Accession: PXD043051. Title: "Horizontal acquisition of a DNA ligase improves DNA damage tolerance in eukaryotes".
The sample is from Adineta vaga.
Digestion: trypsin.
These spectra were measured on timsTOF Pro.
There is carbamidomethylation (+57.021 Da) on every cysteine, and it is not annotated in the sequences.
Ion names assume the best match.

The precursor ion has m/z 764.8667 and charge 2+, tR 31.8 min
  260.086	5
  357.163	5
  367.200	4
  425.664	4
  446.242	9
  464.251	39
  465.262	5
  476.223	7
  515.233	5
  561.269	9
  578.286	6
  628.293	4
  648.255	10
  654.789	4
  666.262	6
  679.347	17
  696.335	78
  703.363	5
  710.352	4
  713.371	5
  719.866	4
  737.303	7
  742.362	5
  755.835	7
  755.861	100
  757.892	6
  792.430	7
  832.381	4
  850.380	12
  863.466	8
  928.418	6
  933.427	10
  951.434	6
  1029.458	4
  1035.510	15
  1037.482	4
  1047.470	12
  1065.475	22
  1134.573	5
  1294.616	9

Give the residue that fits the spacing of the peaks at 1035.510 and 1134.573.
The spacing of 99.063 matches valine (V), whose residue mass is 99.068.

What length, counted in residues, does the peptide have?
It has 14 residues.

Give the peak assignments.
367.200	y3
464.251	y4
578.286	y5
679.347	y6
792.430	y7
863.466	y8
1035.510	y10
1134.573	y11
1294.616	y12
696.335	y13 2+
666.262	b6
737.303	b7
850.380	b8
951.434	b9
476.223	b9 2+
1065.475	b10
446.242	y4-H2O
561.269	y5-NH3
648.255	b6-H2O
832.381	b8-H2O
933.427	b9-H2O
1047.470	b10-H2O
654.789	b12-NH3 2+
1037.482	a10
755.861	prec-H2O 2+

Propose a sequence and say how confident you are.
HPCVGDAITNPYGK 99%